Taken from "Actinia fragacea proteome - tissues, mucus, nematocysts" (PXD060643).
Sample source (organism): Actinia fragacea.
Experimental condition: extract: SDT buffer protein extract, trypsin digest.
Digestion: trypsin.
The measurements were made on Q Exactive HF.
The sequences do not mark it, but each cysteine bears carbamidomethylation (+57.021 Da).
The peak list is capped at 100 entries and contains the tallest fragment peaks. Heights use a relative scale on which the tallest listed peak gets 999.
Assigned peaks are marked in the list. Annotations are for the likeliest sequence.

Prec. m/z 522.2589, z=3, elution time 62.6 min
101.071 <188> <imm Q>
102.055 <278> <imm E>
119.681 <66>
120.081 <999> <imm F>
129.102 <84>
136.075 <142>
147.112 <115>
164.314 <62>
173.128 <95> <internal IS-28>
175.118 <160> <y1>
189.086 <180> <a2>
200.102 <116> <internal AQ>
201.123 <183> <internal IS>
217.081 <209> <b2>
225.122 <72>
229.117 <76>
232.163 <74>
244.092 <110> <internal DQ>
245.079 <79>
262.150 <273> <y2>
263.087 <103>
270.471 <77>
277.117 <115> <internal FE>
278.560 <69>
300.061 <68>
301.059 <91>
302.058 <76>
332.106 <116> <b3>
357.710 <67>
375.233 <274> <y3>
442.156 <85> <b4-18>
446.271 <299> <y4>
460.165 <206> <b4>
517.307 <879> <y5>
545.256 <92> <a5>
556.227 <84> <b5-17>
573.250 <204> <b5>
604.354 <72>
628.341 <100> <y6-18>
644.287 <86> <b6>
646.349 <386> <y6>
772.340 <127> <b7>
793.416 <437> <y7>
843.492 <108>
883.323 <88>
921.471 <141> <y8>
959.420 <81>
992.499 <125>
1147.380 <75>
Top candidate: SEDQLAQFEAAISR
Reliability: 0.99
Not ruled out: none found
Modifications: none
Formula: C66H105N19O25
Calculated monoisotopic mass: 1563.7529 Da
Error: +1.3 ppm
Intensity explained: 77%
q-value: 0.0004
From protein: Hemicentin-1-like (LOC116297261, A0A6P8I0R0)
Residues: 623-636
Specificity: one end was not made by the enzyme
Order not shown by the fragments: S1-E2